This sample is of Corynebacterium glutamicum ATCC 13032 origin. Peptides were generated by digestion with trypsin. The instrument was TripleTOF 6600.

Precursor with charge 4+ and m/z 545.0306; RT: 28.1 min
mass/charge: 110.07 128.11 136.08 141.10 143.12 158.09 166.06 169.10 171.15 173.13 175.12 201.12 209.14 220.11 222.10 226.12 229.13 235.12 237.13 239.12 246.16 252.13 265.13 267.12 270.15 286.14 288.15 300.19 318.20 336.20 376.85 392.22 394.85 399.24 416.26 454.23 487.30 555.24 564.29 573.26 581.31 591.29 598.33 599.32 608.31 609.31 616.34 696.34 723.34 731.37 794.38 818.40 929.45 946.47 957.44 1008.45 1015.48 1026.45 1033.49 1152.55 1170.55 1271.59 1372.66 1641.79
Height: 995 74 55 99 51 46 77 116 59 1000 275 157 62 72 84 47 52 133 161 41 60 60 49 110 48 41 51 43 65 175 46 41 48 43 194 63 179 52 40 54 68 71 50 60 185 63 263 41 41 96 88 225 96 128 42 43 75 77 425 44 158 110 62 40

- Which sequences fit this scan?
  {"SLVVHPATTTHSQSDEAGLAR": 0.99}

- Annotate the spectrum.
  173.13 is a2 | 110.07 is imm H | 1033.49 is y10 | 175.12 is y1 | 616.34 is y6 | 818.40 is y8 | 416.26 is y4 | 487.30 is y5 | 336.20 is int VVH | 237.13 is int VH | 1170.55 is y11 | 201.12 is b2 | 946.47 is y9 | 169.10 is int PA | 1271.59 is y12 | 141.10 is int PA-CO | 731.37 is y7 | 929.45 is y9-NH3 | 1015.48 is y10-H2O | 209.14 is int VH-CO | 1372.66 is y13 | 599.32 is y6-NH3 | 252.13 is int PAT-H2O | 246.16 is y2 | 229.13 is y2-NH3 | 598.33 is y6-H2O | 270.15 is int PAT | 158.09 is y1-NH3 | 1152.55 is y11-H2O | 399.24 is y4-NH3 | 300.19 is b3 | 1641.79 is y16

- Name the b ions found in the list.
  b2 and b3.